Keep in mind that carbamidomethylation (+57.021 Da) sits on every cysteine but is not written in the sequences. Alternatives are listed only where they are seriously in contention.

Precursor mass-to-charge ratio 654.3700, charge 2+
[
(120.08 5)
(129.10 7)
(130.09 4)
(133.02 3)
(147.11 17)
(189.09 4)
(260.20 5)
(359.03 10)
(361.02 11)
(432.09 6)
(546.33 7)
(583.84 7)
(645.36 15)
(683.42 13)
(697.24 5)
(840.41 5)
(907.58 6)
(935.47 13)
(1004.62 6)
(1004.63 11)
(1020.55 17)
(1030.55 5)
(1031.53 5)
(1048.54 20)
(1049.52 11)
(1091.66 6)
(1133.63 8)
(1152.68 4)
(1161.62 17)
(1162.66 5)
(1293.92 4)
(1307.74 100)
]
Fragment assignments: 147.11: y(1), 260.20: y(2), 907.58: y(8), 1004.63: y(9), 1091.66: y(10), 546.33: y(10)++, 935.47: b(9), 1048.54: b(10), 1161.62: b(11), 129.10: y(1)-H2O, 130.09: y(1)-NH3, 1031.53: b(10)-NH3, 189.09: a(2), 1133.63: a(11), 645.36: p-H2O++, 1307.74: p
First choice: ESSPPRPPSILK
Est. probability: 99%
Alternative assignments: -
Modified residues: none | Molecular formula: C58H98N16O18 | Explained intensity: 68% | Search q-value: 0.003 | Protein match: Polymerase delta-interacting protein 3-like (LOC113506096, A0A7E5WV90) | Location: 225-236 | Species: Trichoplusia ni | Measured neutral mass: 1306.725 Da

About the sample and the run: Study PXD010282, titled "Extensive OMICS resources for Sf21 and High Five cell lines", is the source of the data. Organisms in this study: Spodoptera frugiperda and Trichoplusia ni. Conditions of this sample: strain: High Five; material: cells; extract: tryptic peptides, high pH reversed-phase prefractionated; method: MaxQuant Andromeda peak list, HCD FTMS. The proteins underwent trypsin digestion. Fragments with a clear isotope pattern were recalculated as singly charged ions.